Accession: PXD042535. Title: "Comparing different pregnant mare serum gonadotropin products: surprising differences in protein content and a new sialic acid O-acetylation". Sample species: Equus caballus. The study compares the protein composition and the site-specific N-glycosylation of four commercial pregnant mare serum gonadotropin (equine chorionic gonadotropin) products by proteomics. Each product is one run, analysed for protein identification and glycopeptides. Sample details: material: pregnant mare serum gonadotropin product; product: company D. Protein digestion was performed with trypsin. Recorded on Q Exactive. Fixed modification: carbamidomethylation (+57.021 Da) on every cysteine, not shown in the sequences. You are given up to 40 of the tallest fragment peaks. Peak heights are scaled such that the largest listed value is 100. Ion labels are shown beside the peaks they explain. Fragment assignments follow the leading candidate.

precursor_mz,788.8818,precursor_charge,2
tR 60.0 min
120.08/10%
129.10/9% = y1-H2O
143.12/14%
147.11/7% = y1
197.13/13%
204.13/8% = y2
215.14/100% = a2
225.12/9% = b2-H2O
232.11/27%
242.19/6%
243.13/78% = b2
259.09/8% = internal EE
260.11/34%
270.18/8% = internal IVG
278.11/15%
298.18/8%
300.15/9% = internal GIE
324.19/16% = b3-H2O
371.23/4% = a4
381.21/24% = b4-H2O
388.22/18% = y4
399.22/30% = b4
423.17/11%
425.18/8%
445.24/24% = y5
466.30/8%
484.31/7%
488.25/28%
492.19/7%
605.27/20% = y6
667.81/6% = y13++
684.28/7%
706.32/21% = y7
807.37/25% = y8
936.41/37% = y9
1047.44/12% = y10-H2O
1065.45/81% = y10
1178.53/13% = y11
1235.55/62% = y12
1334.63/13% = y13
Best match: EIVGIEETTCGPSGK - 0.99
Formula: C65H109N17O26S; Backbone bonds with an ion: 12 of 14; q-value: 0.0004; Protein: Selectin L (SELL, F7E0Z9)